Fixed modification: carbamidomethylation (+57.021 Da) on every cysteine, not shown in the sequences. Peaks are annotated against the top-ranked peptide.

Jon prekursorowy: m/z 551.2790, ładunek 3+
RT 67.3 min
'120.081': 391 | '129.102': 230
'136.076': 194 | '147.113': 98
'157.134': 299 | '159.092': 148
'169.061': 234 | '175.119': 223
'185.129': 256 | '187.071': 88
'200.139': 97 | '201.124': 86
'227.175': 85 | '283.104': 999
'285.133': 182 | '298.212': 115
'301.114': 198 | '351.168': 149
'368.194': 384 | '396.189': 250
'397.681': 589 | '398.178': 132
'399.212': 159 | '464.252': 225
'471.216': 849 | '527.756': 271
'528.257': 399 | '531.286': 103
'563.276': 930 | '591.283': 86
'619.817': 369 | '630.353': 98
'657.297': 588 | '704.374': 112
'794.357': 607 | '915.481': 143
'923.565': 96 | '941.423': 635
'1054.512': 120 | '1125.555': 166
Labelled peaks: 175.119 y1+ +R; 399.212 y3+ +HS; 528.257 y4+ +E; 657.297 y5+ +E; 794.357 y6+ +H; 397.681 y6++; 941.423 y7+ +F; 471.216 y7++; 1054.512 y8+ +I; 527.756 y8++; 1125.555 y9+ +A; 563.276 y9++; 619.817 y10++ +I; 187.071 b2+ +EG; 301.114 b3+ +N; 169.061 b2-H2O+; 283.104 b3-H2O+; 396.189 b4-H2O+; 157.134 int IA-CO; 185.129 int IA; 227.175 int LI; 285.133 int FH; 298.212 int LIA; 120.081 F immonium
Top candidate: EGNLIAIFHEEHSR
Chance of being right: 99%
Modified residues: none
Precursor mass error: +2.3 ppm
Share of listed intensity explained: 79%
Bond coverage: 11 of 13
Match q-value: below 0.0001
Protein: Dynamin-binding protein (DNMBP, Q6XZF7)
Location: 1214-1227
Protein's organism: Homo sapiens
Precursor neutral mass: 1650.815 Da
Order taken from the database: E1-G2, H12-S13

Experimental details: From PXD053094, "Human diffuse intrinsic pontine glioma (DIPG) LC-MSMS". Sample origin: Homo sapiens. The sample: material: anti-Flag immunoprecipitate from whole-cell lysate; extract: Flag affinity pull-down, SDS-PAGE gel bands. The proteins underwent trypsin digestion. Instrument and fragmentation method: Q Exactive HF, HCD.